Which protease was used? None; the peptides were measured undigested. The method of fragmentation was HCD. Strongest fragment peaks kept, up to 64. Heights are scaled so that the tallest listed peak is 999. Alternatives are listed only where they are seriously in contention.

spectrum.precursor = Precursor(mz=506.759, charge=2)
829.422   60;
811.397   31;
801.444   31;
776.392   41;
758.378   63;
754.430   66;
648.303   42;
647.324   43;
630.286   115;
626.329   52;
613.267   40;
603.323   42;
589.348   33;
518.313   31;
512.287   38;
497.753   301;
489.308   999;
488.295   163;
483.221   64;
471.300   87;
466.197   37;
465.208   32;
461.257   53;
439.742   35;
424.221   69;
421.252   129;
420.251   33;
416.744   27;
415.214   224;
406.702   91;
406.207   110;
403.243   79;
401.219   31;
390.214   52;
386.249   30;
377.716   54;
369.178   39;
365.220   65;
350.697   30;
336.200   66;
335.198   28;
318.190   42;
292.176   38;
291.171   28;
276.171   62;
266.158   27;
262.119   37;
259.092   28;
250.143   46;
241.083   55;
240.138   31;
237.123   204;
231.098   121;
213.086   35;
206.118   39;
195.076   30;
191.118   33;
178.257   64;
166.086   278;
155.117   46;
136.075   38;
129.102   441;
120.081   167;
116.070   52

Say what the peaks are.
497.753 precursor-H2O 2+ | 166.086 y1 | 415.214 b7-H2O 2+ | 237.123 y2 | 120.081 immonium F | 231.098 a2 | 630.286 b5-H2O | 424.221 b7 2+ | 754.430 y6 | 365.220 y3 | 483.221 b4-H2O | 758.378 b6-H2O | 829.422 b7-H2O | 241.083 b2-H2O | 377.716 y6 2+ | 390.214 KNF internal | 626.329 y5 | 648.303 b5 | 776.392 b6 | 369.178 b3-H2O | 512.287 y4 | 259.092 b2

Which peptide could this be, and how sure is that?
EEKNFKAF (very high, 99%)

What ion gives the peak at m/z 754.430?
Ion y6 is the peak at m/z 754.430: the last 6 residues (KNFKAF), charge 1+.